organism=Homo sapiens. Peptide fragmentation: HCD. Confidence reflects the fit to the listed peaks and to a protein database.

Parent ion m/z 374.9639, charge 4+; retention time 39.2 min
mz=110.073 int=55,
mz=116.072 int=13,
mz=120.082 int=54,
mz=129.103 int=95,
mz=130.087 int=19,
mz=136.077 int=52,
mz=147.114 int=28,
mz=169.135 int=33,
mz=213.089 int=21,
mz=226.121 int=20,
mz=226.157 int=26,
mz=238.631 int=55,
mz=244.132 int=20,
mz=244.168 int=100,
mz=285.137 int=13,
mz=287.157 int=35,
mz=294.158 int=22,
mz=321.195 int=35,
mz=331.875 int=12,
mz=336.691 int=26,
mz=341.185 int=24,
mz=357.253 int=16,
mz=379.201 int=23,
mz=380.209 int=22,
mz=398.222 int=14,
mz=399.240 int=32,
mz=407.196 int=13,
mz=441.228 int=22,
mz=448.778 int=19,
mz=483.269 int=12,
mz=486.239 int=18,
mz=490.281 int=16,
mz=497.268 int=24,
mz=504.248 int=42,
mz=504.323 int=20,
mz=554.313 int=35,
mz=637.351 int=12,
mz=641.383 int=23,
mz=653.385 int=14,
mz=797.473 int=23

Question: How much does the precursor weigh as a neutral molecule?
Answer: 1495.826 Da, calculated as (m/z − 1.00728) × 4.

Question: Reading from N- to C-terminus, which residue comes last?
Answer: K, that is, lysine.

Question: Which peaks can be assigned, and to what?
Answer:
m/z 147.114: y1
m/z 244.168: y2
m/z 357.253: y3
m/z 504.323: y4
m/z 641.383: y5
m/z 321.195: y5^2
m/z 797.473: y7
m/z 399.240: y7^2
m/z 448.778: y8^2
m/z 213.089: b2
m/z 341.185: b3
m/z 504.248: b4
m/z 379.201: b7^2
m/z 497.268: b9^2
m/z 129.103: y1-H2O
m/z 130.087: y1-NH3
m/z 226.157: y2-H2O
m/z 486.239: b4-H2O
m/z 244.132: internal DK
m/z 285.137: internal HF
m/z 294.158: internal GVH
m/z 398.222: internal HFL
m/z 407.196: internal DKY
m/z 441.228: internal GVHF
m/z 490.281: internal PVGVH
m/z 637.351: internal PVGVHF
m/z 110.073: H immonium
m/z 120.082: F immonium
m/z 136.077: Y immonium

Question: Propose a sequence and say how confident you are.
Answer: PDKYPVGVHFLPK, probability 0.99

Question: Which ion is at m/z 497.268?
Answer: At m/z 497.268: b9^2, corresponding to the first 9 residues (PDKYPVGVH), charge 2+.